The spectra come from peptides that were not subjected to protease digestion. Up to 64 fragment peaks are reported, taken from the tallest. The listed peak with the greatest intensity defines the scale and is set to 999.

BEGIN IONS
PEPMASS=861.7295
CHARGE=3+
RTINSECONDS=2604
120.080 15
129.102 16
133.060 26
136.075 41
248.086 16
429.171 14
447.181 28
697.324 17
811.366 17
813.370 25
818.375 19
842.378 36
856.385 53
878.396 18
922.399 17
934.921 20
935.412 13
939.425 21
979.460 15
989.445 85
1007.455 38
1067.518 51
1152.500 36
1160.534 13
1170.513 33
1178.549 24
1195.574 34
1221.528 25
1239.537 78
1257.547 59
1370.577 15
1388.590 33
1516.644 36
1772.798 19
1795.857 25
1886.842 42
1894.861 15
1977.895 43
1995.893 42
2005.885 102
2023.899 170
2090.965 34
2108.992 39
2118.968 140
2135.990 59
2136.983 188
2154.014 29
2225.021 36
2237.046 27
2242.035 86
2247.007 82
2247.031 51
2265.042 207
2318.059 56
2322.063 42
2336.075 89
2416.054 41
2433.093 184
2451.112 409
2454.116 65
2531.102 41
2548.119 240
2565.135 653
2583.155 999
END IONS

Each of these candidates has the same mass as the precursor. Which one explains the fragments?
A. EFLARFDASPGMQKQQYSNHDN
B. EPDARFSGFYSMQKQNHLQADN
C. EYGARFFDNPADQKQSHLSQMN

B, that is, EPDARFSGFYSMQKQNHLQADN.

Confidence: 99%
Assignments: 120.080 -> imm. F | 133.060 -> y1 | 136.075 -> imm. Y | 248.086 -> y2 | 429.171 -> y4-H2O | 447.181 -> y4 | 697.324 -> y6 | 811.366 -> y7 | 842.378 -> b8-H2O | 878.396 -> b15-NH3^2+ | 922.399 -> y8-NH3 | 934.921 -> b16-H2O^2+ | 935.412 -> b16-NH3^2+ | 939.425 -> y8 | 979.460 -> a9 | 989.445 -> b9-H2O | 1007.455 -> b9 | 1067.518 -> y9 | 1152.500 -> b10-H2O | 1170.513 -> b10 | 1178.549 -> y10-NH3 | 1195.574 -> y10 | 1239.537 -> b11-H2O | 1257.547 -> b11 | 1370.577 -> b12-H2O | 1388.590 -> b12 | 1516.644 -> b13 | 1772.798 -> b15 | 1886.842 -> b16 | 1995.893 -> a17 | 2005.885 -> b17-H2O | 2023.899 -> b17 | 2108.992 -> a18 | 2118.968 -> b18-H2O | 2136.983 -> b18 | 2225.021 -> y19-NH3 | 2237.046 -> a19 | 2242.035 -> y19 | 2247.031 -> b19-H2O | 2265.042 -> b19 | 2318.059 -> b20-H2O | 2336.075 -> b20 | 2433.093 -> b21-H2O | 2451.112 -> b21 | 2454.116 -> y21 | 2583.155 -> precursor